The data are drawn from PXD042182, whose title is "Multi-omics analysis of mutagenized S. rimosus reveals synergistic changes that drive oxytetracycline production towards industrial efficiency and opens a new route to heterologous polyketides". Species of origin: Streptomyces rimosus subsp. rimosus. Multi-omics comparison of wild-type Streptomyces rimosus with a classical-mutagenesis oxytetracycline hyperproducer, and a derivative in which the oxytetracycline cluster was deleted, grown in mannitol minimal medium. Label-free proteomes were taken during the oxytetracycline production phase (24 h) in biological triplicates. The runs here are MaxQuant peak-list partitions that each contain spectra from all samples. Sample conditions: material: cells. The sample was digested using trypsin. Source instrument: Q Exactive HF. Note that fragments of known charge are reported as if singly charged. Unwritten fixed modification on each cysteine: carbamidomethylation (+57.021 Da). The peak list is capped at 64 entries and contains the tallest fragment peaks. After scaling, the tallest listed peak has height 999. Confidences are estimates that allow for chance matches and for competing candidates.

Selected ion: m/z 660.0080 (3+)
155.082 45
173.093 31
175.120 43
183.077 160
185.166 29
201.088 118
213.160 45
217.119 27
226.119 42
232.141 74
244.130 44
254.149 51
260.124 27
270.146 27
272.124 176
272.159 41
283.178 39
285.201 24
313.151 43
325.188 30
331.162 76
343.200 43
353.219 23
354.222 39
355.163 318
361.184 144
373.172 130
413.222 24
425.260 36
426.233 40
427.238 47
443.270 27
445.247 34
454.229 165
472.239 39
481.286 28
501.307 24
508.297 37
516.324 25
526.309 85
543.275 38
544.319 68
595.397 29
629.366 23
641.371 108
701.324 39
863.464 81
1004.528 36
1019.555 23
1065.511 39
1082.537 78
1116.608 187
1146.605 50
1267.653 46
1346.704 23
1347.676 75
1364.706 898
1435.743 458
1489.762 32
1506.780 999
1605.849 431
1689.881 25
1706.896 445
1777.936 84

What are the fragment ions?
* 175.120 = y_1 +R
* 232.141 = y_2 +G
* 361.184 = y_3 +E
* 701.324 = y_7
* 1082.537 = y_10 +PQR
* 1267.653 = y_12 +GK
* 1364.706 = y_13 +P
* 1435.743 = y_14 +A
* 1506.780 = y_15 +A
* 1605.849 = y_16 +V
* 1706.896 = y_17 +T
* 1777.936 = y_18 +A
* 201.088 = b_2 +[Acetyl]-SA
* 272.124 = b_3 +A
* 373.172 = b_4 +T
* 472.239 = b_5 +V
* 543.275 = b_6 +A
* 1065.511 = y_10-NH3
* 1346.704 = y_13-H2O
* 1347.676 = y_13-NH3
* 1489.762 = y_15-NH3
* 1689.881 = y_17-NH3
* 183.077 = b_2-H2O
* 355.163 = b_4-H2O
* 454.229 = b_5-H2O
* 173.093 = a_2
* 244.130 = a_3
* 155.082 = internal PG
* 226.119 = internal PQ
* 254.149 = internal ATV-H2O
* 272.159 = internal ATV
* 283.178 = internal PGK
* 343.200 = internal AATV

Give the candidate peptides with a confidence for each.
[Acetyl]-SAATVAAPGKPQRPGADEGR
Confidence: firm, 99%
Other candidates: none found

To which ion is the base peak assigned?
Peak m/z 1506.780 -> y_15: the last 15 residues (AAPGKPQRPGADEGR), charge 1+.